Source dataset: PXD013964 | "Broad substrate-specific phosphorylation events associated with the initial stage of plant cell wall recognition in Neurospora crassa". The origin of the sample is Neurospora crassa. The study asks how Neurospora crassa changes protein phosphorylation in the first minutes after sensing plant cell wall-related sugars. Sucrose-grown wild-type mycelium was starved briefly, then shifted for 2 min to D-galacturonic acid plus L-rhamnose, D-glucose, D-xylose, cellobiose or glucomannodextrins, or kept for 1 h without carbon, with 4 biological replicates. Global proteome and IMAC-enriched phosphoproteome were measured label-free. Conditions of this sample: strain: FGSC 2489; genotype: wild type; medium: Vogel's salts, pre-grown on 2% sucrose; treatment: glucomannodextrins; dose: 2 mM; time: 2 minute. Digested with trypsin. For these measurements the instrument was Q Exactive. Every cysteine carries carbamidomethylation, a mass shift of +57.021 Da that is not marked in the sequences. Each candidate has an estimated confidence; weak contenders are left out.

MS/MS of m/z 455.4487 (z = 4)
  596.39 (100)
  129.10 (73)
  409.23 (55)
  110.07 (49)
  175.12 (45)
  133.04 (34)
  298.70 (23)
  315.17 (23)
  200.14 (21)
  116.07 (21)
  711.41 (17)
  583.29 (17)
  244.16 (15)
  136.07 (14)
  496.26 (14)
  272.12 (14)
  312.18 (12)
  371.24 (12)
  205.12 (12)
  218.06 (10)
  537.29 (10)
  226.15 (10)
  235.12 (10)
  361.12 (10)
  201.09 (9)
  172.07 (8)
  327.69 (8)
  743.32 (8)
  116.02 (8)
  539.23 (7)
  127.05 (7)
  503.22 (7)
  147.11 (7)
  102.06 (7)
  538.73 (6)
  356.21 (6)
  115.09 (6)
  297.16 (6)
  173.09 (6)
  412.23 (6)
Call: CGE(me)LGHHAEACSSPHR [0.80] / CGELGHHAE(me)ACSSPHR [0.05]
The site of the modification is ambiguous.
Source protein: Zinc knuckle domain-containing protein (NCU05800, V5ILT0)
Neutral mass: 1817.766 Da
Explained peaks (first sequence):
| m/z | ion |
|---|---|
| 175.12 | y1 |
| 312.18 | y2 |
| 409.23 | y3 |
| 205.12 | y3^2 |
| 496.26 | y4 |
| 583.29 | y5 |
| 743.32 | y6 |
| 272.12 | y7^3 |
| 218.06 | b2 |
| 361.12 | b3 |
| 503.22 | b9^2 |
| 538.73 | b10^2 |
| 133.04 | a1 |
| 102.06 | immonium E |
| 110.07 | immonium H |
| 539.23 | b10^2 isotope |